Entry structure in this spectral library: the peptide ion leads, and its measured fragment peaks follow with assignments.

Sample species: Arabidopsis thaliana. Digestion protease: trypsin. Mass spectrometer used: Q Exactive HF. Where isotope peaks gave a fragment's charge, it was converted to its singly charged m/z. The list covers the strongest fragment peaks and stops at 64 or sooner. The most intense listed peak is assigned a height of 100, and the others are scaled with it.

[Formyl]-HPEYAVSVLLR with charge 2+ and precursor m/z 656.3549
110.072 25 Imm-H
120.081 9
129.102 4
130.086 2
136.076 11 Imm-Y
138.066 7 a(1)
143.118 3
147.113 3
166.061 55 b(1)
173.129 1
175.119 13 y(1)
183.150 2
185.165 4
187.144 2
199.108 12 int PE-CO
199.181 4 int LL-CO
201.123 2
210.025 2
215.140 2
227.103 22 int PE
227.175 1 int LL
233.165 3
235.119 10 a(2)
249.160 8
263.113 7 b(2)
271.177 1 y(2)-NH3
277.154 4
283.141 2
288.203 2 y(2)
346.150 5
364.161 10 a(3)
384.258 1 y(3)-NH3
385.257 1
390.166 11 int PEY
392.157 22 b(3)
401.287 3 y(3)
461.206 8 int PEYA
500.356 3 y(4)
527.225 5 a(4)
533.295 1
555.219 9 b(4)
560.273 3 int PEYAV
587.387 21 y(5)
624.345 1
626.253 8 b(5)
647.341 2
686.456 20 y(6)
725.326 3 b(6)
757.493 33 y(7)
759.461 1
893.407 1 b(8)-H2O
920.558 48 y(8)
1031.578 3
1035.540 1
1049.598 28 y(9)
1084.540 1
1128.639 6 y(10)-H2O
1146.652 100 y(10)
1265.701 35
1283.712 26
1311.706 86 parent
1407.756 2
Estimated confidence: 90%

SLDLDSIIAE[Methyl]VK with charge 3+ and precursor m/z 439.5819
97.065 11
116.071 11
120.081 10
123.081 13
129.102 12 y(1)-H2O
130.087 10 y(1)-NH3
133.086 9
139.075 10
143.118 8
147.113 16 y(1)
153.054 8
154.122 10
165.090 8
167.118 10
169.086 12
170.118 15
171.149 18
173.129 58 a(2)
183.102 10
184.073 11
185.129 12
195.100 9
197.117 9
201.124 57 b(2)
207.149 10
209.080 14
209.114 15
210.025 12
212.164 14
215.104 19
222.146 8
225.160 23
228.123 10
229.119 19
236.128 46
239.089 14
246.076 8
246.180 24 y(2)
253.156 82
272.149 35
281.135 15
289.227 26
297.181 14
304.063 17
304.100 14
307.239 17
316.150 35 b(3)
325.247 14
328.187 30 int IAE[Methyl]
349.260 25
357.068 100
361.257 11
366.074 12
367.270 11
379.210 14
379.263 22
389.240 12 y(3)
394.271 45
404.208 27
421.227 23
460.277 78 y(4)
573.361 80 y(5)
613.279 11 b(6)-H2O
631.293 10 b(6)
Estimated confidence: 90%